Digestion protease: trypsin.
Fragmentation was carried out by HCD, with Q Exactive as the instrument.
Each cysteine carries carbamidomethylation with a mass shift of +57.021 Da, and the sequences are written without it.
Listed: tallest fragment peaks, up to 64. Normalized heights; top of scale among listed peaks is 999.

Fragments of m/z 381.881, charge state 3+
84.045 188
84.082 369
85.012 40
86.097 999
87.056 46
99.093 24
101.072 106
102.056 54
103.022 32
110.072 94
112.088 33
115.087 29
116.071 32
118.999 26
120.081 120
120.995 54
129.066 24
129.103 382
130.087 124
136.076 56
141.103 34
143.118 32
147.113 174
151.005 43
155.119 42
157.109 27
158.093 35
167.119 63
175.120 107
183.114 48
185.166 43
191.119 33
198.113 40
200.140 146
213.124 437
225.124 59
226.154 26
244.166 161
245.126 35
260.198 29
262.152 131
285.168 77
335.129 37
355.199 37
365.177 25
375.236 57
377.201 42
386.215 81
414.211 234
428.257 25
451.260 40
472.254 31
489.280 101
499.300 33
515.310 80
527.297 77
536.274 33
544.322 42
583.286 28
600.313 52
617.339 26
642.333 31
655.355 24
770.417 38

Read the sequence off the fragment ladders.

A precursor at m/z 381.881 with charge 3+ means a neutral mass of 1142.621 Da.

y series, read from the C-terminus, starting from water plus a proton (19.018):
y1 175.120: +156.102 = R
y2 262.152: +87.032 = S
y3 375.236: +113.084 = L/I
y4 489.280: +114.044 = N
y5 617.339: +128.059 = Q
Intact peptide (MH+) less the final y ion: 526.29 = an unresolved gap

The b ladder begins at 1.007 (a proton) and is read from the N-terminus:
b2 285.168: +284.161 = a gap that may be Q + R (this step gives no order)
b3 414.211: +129.043 = E
b4 527.297: +113.086 = L/I
b5 655.355: +128.058 = Q

Combined: {284.161}ELQNLSR. These steps give only the mass of each gap. Any L could be I.

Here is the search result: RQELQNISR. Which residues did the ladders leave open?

284.161: RQ, 284.160 by calculation
Calculated mass 1142.616 Da; observed 1142.621 Da.

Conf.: 99%
Matched peaks: 175.12 is y1, 262.15 is y2, 375.24 is y3, 489.28 is y4, 617.34 is y5, 285.17 is b2, 414.21 is b3, 527.30 is b4, 655.36 is b5, 157.11 is y1-H2O, 158.09 is y1-NH3, 245.13 is y2-NH3, 472.25 is y4-NH3, 600.31 is y5-NH3, 386.22 is a3, 499.30 is a4, 84.05 is imm(E-H2O), 86.10 is imm(L/I), 87.06 is imm(N), 101.07 is imm(Q), 102.06 is imm(E), 112.09 is imm(R-NH3)